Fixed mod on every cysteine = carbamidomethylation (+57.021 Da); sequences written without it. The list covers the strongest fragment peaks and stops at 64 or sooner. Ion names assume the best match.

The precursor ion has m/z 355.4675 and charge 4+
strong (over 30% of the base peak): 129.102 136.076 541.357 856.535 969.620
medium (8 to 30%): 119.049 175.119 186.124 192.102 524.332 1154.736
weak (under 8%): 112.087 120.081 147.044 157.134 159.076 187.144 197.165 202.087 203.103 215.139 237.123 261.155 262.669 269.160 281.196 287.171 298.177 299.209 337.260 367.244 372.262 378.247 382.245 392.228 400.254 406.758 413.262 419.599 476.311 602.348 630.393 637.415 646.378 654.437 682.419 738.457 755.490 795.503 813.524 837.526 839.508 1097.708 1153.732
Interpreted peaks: 175.119 y1, 541.357 y4, 654.437 y5, 755.490 y6, 378.247 y6++, 856.535 y7, 969.620 y8, 1097.708 y9, 1154.736 y10, 524.332 y4-NH3, 262.669 y4-NH3++, 637.415 y5-NH3, 738.457 y6-NH3, 839.508 y7-NH3, 476.311 y8-H2O++, 237.123 a2, 159.076 TG internal, 186.124 GK internal, 187.144 IT-CO internal, 203.103 TT internal, 215.139 IT internal, 269.160 TGK-H2O internal, 287.171 TGK internal, 299.209 GKI internal, 367.244 PLR internal, 400.254 TGKI internal, 112.087 R-NH3 immonium, 136.076 Y immonium
Assignment: YTGKITTIPLRR - 99%
Formula: C64H111N19O17 | Calculated mass: 1417.8405 Da | Matched intensity: 73% | Bond coverage: 8 of 11 | Protein match: Peptidase A1 domain-containing protein (SMACR_03712, A0A8S8ZYK3) | Species: Sordaria macrospora | Observed mass: 1417.841 Da | Stretches of unproven order: Y1-T2, P9-R11

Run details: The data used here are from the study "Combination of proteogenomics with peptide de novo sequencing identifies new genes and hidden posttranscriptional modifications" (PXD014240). organism=Sordaria macrospora. Mycelium ground in liquid nitrogen, buffer extraction, ethanol precipitation, trypsin or GluC digestion; fractionated peptides on Ultimate 3000 nanoLC with Q Exactive HF, or unfractionated on Orbitrap Fusion Lumos for label-free quantification and PRM; PEAKS searches. Experimental condition: strain: R19027 (wild type); genotype: wild type; genome: PRJNA391581; material: mycelium; time: 7 days; medium: BMM liquid medium; method: trypsin digestion, pH 8. Digest: trypsin.